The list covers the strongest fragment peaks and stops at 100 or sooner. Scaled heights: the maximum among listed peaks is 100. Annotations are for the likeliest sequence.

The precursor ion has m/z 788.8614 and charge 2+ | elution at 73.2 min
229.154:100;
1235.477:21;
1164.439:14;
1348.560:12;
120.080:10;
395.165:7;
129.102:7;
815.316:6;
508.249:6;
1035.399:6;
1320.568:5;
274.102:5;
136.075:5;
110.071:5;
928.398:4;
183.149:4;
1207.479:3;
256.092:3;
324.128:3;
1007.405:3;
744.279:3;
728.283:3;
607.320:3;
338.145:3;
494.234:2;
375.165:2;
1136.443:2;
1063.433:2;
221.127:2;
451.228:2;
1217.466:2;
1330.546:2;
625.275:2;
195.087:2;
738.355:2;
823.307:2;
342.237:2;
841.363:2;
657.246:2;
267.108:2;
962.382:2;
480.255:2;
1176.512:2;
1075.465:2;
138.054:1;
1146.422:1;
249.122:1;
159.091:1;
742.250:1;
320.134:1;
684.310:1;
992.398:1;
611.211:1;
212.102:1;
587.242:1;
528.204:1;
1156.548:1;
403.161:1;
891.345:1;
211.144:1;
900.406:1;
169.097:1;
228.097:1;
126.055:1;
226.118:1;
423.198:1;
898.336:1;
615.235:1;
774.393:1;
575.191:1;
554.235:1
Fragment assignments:
110.071	imm H
120.080	imm F
195.087	int. GH
211.144	y2-H2O
221.127	int. TF-CO
229.154	y2
249.122	int. TF
256.092	b3-H2O
267.108	int. HE
274.102	b3
320.134	int. HEA-H2O
324.128	int. GHE
338.145	int. HEA
342.237	y3
395.165	int. GHEA
403.161	b4-H2O
423.198	int. VGHE
451.228	int. HEAL
611.211	b6
742.250	b7
823.307	b8-H2O
898.336	b9
1007.405	a10
1035.399	b10
1136.443	a11
1146.422	b11-H2O
1156.548	y11
1164.439	b11
1207.479	a12
1217.466	b12-H2O
1235.477	b12
1320.568	a13
1330.546	b13-H2O
1348.560	b13
Possible peptides:
#1 GDTFSCMVGHEALPL (very high, 99%)
Mods: none | Molecular formula: C68H105N17O22S2 | Calculated mass: 1575.7062 Da | Precursor error: +1.3 ppm | Intensity explained: 74% | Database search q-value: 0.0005 | From protein: Immunoglobulin heavy constant alpha 1 (IGHA1, P01876) | Taxon: Homo sapiens

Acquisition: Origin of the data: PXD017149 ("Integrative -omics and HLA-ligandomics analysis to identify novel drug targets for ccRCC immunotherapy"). This one is from Homo sapiens. Experimental condition: material: tumor tissue; clinical group: clear cell renal cell carcinoma; extract: HLA class II peptides (Tü39 and L243 immunoprecipitation). No protease step here; the peptides were measured undigested. Acquisition details: instrument LTQ Orbitrap, fragmentation HCD.